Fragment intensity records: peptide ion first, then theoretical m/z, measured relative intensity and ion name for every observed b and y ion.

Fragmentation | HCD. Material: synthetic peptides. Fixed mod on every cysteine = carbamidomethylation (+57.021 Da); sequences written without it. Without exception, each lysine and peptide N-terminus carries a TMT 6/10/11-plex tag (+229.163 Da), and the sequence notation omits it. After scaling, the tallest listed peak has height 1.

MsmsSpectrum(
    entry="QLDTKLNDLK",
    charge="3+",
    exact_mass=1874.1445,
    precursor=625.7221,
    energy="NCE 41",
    m_z=[358.2288,376.2757,471.3128,489.3598,522.8263,579.3683,586.3398,594.8895,604.3867,636.3898,645.4133,687.3875,693.9033,702.9268,718.4297,759.4688,831.5137,1386.7993],
    int=[0.670,0.560,0.190,1.000,0.150,0.030,0.860,0.040,0.150,0.100,0.410,0.150,0.540,0.110,0.290,0.200,0.210,0.030],
    ann=["b1","y1","b2","y2","b5^2+","b6^2+","b3","y6^2+","y3","b7^2+","y7^2+","b4","b8^2+","y8^2+","y4","y9^2+","y5","b8"]
)

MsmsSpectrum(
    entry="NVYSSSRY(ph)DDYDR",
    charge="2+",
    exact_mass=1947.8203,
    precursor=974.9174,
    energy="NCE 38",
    m_z=[175.1190,290.1459,344.2131,443.2816,453.2092,512.2747,568.2361,606.3448,683.2631,691.3030,693.3769,748.8165,780.4089,830.3481,887.8616,1381.5986,1496.6256,1659.6890,1774.7159],
    int=[1.000,0.070,0.460,0.320,0.670,0.030,0.300,0.210,0.030,0.060,0.090,0.080,0.060,0.040,0.160,0.070,0.090,0.030,0.050],
    ann=["y1","y2","b1","b2","y3","b7^2+","y4","b3","y5","b9^2+","b4","b10^2+","b5","b11^2+","b12^2+","b9","b10","b11","b12"]
)

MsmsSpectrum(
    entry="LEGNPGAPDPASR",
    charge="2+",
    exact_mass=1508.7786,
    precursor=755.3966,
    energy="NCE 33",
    m_z=[175.1190,343.2543,430.2408,472.2969,529.3184,642.3206,643.3613,797.4355,867.4319,868.4726,1038.4963,1080.5522,1167.5389],
    int=[0.040,0.050,1.000,0.070,0.020,0.020,0.140,0.020,0.040,0.080,0.020,0.240,0.020],
    ann=["y1","b1","y4","b2","b3","y6","b4","b6","y9","b7","y11","b9","y12"]
)

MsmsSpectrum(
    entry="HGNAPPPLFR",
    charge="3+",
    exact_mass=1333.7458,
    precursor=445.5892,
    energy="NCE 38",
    m_z=[175.1190,184.1182,212.6289,266.6657,269.6504,305.1689,315.1921,322.1874,353.6953,363.7185,367.2291,402.2217,424.2506,435.2714,532.3242,538.2935,609.3306,629.3770,726.4297,797.4669],
    int=[0.170,0.140,0.060,0.080,1.000,0.380,0.260,0.050,0.050,0.080,0.170,0.020,0.160,0.050,0.620,0.570,0.470,0.740,0.220,0.020],
    ann=["y1","b1^2+","b2^2+","y4^2+","b3^2+","b4^2+","y5^2+","y2","b5^2+","y6^2+","b1","b6^2+","b2","y3","y4","b3","b4","y5","y6","y7"]
)

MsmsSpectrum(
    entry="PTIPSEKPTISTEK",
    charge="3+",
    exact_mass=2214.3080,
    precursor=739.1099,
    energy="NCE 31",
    m_z=[376.2757,428.2707,502.7949,505.3183,541.3547,606.3660,654.9000,681.4238,693.3980,705.4238,725.4395,761.9659,789.4612,805.4819,806.4821,837.9875,854.4821,856.0057,894.5296,907.5298,920.5270,945.0534,1004.5825,1211.7400,1674.9678],
    int=[0.140,0.130,0.020,0.040,0.420,0.540,0.020,0.290,0.220,0.110,0.020,0.170,0.030,0.070,0.070,1.000,0.110,0.030,0.110,0.030,0.100,0.060,0.360,0.030,0.030],
    ann=["y1","b2","y7^2+","y2","b3","y3","b8^2+","y8^2+","y4","b9^2+","b5","b10^2+","y10^2+","b11^2+","y5","y11^2+","b6","b12^2+","y12^2+","y6","b13^2+","y13^2+","y7","b7","y11"]
)

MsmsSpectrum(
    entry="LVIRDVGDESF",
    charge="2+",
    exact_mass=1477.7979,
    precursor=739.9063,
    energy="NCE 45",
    m_z=[166.0863,253.1183,343.2543,413.7710,442.3227,491.8160,549.3295,555.4067,613.8508,711.5079,826.5348,924.4058,1037.4899,1097.6516,1136.5582],
    int=[0.470,0.210,0.770,0.410,1.000,0.060,0.530,0.410,0.030,0.030,0.040,0.020,0.020,0.060,0.030],
    ann=["y1","y2","b1","b5^2+","b2","b7^2+","b8^2+","b3","b9^2+","b4","b5","y8","y9","b8","y10"]
)

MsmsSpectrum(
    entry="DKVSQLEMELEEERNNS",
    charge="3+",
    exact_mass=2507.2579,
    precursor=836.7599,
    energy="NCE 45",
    m_z=[106.0499,345.1971,351.7312,401.2654,444.7814,490.2368,508.8107,565.3527,619.2794,629.8740,695.3942,702.4550,748.3220,759.9155,801.5234,877.3646,888.5555,990.4487,1016.6141,1119.4912,1250.5317,1258.7407,1379.5743],
    int=[0.010,0.660,0.240,0.230,0.490,0.210,1.000,0.330,0.250,0.630,0.140,0.130,0.130,0.150,0.070,0.070,0.060,0.090,0.070,0.070,0.060,0.040,0.050],
    ann=["y1","b1","b2^2+","b3^2+","b4^2+","y4","b5^2+","b6^2+","y5","b7^2+","b8^2+","b2","y6","b9^2+","b3","y7","b4","y8","b5","y9","y10","b7","y11"]
)

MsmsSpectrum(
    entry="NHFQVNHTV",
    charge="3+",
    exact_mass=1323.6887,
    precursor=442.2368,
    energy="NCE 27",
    m_z=[110.0706,118.0863,219.1339,241.1397,314.6739,344.2131,356.1928,378.7032,422.7192,428.2374,470.2358,481.2720,485.2588,553.7883,569.3042,604.3121,628.3405,697.3628,756.3990,844.4312,855.4675,969.5104],
    int=[0.460,0.040,0.320,0.320,0.210,0.210,0.070,0.430,0.060,0.210,0.070,1.000,0.520,0.310,0.150,0.030,0.110,0.090,0.040,0.030,0.050,0.130],
    ann=["imm. H","y1","y2","b2^2+","b3^2+","b1","y3","b4^2+","y7^2+","b5^2+","y4","b2","b6^2+","b7^2+","y5","b8^2+","b3","y6","b4","y7","b5","b6"]
)

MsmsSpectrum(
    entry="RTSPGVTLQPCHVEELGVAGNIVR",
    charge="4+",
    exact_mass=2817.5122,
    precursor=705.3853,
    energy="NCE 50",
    m_z=[175.1190,274.1874,287.6791,364.7163,386.2713,387.2714,414.2505,464.7743,487.3190,501.3144,521.3163,558.3358,574.3510,585.3456,629.3729,633.8720,713.8873,728.4413,785.4628,827.4937,898.5469,928.5413,1027.5895,1041.6254,1156.6321,1169.6840,1255.7004],
    int=[0.583,0.083,0.028,0.278,0.111,0.028,0.333,1.000,0.028,0.028,0.500,0.167,0.083,0.833,0.194,0.056,0.083,0.250,0.250,0.167,0.139,0.306,0.111,0.250,0.167,0.222,0.083],
    ann=["y1","y2","b3^2+","b5^2+","b1","y3","b6^2+","b7^2+","b2","y4","b8^2+","y5","b3","b9^2+","y6","b10^2+","b11^2+","y7","y8","b6","y9","b7","y10","b8","y11","b9","y12"]
)

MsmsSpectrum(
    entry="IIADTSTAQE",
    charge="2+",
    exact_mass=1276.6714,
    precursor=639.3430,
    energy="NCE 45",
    m_z=[148.0604,276.1190,343.2543,456.3383,527.3754,642.4024,743.4501,830.4821,931.5298],
    int=[0.110,0.040,0.580,0.490,0.350,1.000,0.170,0.080,0.030],
    ann=["y1","y2","b1","b2","b3","b4","b5","b6","b7"]
)

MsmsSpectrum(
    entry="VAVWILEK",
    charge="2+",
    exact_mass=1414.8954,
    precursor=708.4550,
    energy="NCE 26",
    m_z=[329.2386,376.2757,400.2757,499.3441,505.3183,618.4024,685.4235,731.4865,798.5075,911.5916,917.5658,1016.6342,1040.6342,1087.6713],
    int=[0.740,0.610,0.520,1.000,0.370,0.720,0.520,0.560,0.490,0.280,0.930,0.290,0.320,0.600],
    ann=["b1","y1","b2","b3","y2","y3","b4","y4","b5","b6","y5","y6","b7","y7"]
)